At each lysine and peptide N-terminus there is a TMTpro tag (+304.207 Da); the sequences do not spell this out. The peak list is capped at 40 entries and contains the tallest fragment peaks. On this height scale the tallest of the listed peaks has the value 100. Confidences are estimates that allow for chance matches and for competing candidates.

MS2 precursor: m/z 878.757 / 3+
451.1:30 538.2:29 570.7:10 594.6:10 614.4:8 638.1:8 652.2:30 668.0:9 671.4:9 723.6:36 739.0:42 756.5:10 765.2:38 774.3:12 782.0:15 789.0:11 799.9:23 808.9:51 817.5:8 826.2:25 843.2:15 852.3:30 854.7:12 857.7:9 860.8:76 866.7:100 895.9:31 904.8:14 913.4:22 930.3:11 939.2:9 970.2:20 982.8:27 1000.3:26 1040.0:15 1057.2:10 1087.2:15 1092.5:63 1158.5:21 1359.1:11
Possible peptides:
- DTFNTSSTSNSTSSSSSNSK (prob. 0.99)
Elemental formula: C93[13C]14H174N26[15N]4O46; Calculated monoisotopic mass: 2633.2550 Da; Intensity explained: 67%; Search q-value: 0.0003; Observed mass: 2633.249 Da; Residues whose order the peaks leave open: D1-F3, T5-S6, S9-N10
Peak labels:
451.1 30 y(1)+
538.2 29 y(2)+
570.7 10 ?
594.6 10 y(9)++
614.4 8 ?
638.1 8 y(10)++
652.2 30 y(3)+
668.0 9 b(3)+
671.4 9 ?
723.6 36 b(11)++
739.0 42 y(4)+
756.5 10 ?
765.2 38 b(12)-H2O++ or b(4)-NH3+
774.3 12 b(12)++
782.0 15 b(4)+
789.0 11 y(13)++
799.9 23 ?
808.9 51 b(13)-H2O++
817.5 8 b(13)++
826.2 25 y(5)+
843.2 15 ?
852.3 30 b(14)-H2O++
854.7 12 ?
857.7 9 ?
860.8 76 ?
866.7 100 ?
895.9 31 b(15)-H2O++
904.8 14 b(15)++
913.4 22 y(6)+
930.3 11 ?
939.2 9 b(16)-H2O++
970.2 20 b(6)+
982.8 27 b(17)-H2O++
1000.3 26 y(7)+
1040.0 15 ?
1057.2 10 b(7)+ or y(18)++
1087.2 15 y(8)+
1092.5 63 b(19)++
1158.5 21 b(8)+
1359.1 11 ?

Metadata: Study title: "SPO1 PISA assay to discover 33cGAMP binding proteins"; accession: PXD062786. The sample was taken from Bacillus phage SPO1. Conditions of this sample: material: phage-infected cell lysate; extract: soluble protein after heat treatment (PISA); multiplexed conditions: buffer control, 3′3′-cGAMP 200 µM, 3′3′-cGG 200 µM; heat gradient 48–58 °C. Protease used: trypsin. The fragmentation method was CID, and the measurements were made on Orbitrap Eclipse. MS2 resolution: low (0.5 m/z tolerance).